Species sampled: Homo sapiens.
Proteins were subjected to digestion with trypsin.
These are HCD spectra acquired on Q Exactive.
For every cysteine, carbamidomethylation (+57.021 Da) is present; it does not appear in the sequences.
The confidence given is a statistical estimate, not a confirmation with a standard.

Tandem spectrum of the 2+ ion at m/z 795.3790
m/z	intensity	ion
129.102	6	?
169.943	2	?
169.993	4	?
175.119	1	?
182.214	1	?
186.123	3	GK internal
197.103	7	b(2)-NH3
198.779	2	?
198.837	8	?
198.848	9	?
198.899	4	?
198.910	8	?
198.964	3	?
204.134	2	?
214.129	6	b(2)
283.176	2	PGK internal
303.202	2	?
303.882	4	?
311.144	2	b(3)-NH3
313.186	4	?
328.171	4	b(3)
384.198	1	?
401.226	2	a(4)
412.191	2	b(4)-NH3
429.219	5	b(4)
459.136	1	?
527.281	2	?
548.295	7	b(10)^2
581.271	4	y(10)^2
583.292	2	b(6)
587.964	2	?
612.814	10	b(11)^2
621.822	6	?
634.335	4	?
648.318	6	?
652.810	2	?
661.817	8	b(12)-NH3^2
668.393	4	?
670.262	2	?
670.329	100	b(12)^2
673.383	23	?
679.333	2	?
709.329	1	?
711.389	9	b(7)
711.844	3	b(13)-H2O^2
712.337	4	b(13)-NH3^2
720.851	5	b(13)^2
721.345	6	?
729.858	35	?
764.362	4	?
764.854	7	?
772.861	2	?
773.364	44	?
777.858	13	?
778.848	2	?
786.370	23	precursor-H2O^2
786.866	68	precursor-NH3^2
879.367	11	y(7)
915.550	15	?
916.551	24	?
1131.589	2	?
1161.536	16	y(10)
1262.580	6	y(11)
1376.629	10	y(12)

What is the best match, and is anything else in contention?
GRNTPGKPMREDTM, 99%

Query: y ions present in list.
y7, y10, y11 and y12.